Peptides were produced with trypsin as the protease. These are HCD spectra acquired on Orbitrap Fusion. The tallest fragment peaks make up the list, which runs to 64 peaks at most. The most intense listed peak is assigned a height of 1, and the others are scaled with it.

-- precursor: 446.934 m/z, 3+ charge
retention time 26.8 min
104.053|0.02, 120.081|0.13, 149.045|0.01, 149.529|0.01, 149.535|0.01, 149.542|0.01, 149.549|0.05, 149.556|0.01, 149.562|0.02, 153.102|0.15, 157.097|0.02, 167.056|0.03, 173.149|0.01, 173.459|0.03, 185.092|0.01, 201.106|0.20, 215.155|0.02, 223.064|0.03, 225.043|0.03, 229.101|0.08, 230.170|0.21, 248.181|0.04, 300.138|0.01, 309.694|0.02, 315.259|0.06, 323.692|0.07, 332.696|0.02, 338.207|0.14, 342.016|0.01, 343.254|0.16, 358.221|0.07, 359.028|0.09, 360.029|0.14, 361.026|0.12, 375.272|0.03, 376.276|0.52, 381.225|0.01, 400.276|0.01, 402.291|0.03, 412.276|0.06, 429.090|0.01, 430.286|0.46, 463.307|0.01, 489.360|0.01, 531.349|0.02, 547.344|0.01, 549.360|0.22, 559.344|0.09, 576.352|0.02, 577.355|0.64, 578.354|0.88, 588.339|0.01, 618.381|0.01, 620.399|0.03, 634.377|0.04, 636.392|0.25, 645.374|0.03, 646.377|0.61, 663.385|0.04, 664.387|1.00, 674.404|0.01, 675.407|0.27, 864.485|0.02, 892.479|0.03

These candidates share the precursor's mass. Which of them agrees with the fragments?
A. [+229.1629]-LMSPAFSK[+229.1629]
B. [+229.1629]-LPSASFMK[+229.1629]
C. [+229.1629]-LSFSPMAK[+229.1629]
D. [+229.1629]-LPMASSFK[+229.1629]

Answer: C, [+229.1629]-LSFSPMAK[+229.1629].

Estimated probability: 99%
Fragment ions:
664.387 b4
578.354 y3
577.355 b3
646.377 b4-H2O
376.276 y1
430.286 b2
675.407 y4
636.392 a4
549.360 a3
230.170 whole tag
201.106 PM-CO internal
343.254 b1
338.207 y4 2+
120.081 F immonium
559.344 b3-H2O
229.101 PM internal
315.259 a1
412.276 b2-H2O
402.291 a2
892.479 b6
157.097 SP-CO internal
864.485 a6
104.053 M immonium
185.092 SP internal
300.138 PMA internal